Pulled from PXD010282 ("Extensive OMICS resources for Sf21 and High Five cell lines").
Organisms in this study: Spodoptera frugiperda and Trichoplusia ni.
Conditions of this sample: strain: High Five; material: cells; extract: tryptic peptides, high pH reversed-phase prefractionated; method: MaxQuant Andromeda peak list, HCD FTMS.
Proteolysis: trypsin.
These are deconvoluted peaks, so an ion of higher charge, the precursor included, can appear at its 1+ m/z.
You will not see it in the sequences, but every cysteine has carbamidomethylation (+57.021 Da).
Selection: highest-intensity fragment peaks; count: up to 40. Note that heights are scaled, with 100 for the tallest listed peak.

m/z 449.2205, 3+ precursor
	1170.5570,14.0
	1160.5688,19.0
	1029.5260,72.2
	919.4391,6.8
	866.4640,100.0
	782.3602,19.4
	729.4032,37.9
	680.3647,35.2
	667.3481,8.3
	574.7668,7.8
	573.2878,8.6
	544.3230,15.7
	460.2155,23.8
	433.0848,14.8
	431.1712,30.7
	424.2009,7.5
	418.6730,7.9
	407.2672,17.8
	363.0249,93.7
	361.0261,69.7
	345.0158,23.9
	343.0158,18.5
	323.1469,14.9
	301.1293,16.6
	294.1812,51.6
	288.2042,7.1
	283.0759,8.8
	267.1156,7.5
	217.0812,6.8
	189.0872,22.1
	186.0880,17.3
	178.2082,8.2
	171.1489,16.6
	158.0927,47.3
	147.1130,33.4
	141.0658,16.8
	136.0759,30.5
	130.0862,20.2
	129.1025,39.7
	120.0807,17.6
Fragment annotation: 147.1130 -> y1 | 294.1812 -> y2 | 407.2672 -> y3 | 544.3230 -> y4 | 729.4032 -> y6 | 866.4640 -> y7 | 1029.5260 -> y8 | 1160.5688 -> y9 | 186.0880 -> b2 | 129.1025 -> y1-18 | 130.0862 -> y1-17 | 158.0927 -> a2 | 301.1293 -> internal YH | 323.1469 -> internal HNA | 120.0807 -> immonium F | 136.0759 -> immonium Y
Proposed peptide: NAMYHNAHLFK
Est. probability: 99%
Also possible: none
Formula: C61H88N18O15S; Calculated mass: 1344.6397 Da; Matched intensity: 53%; Bonds covered: 8 of 10; Observed mass: 1344.640 Da; Residues whose order the peaks leave open: N1-A2, N6-A7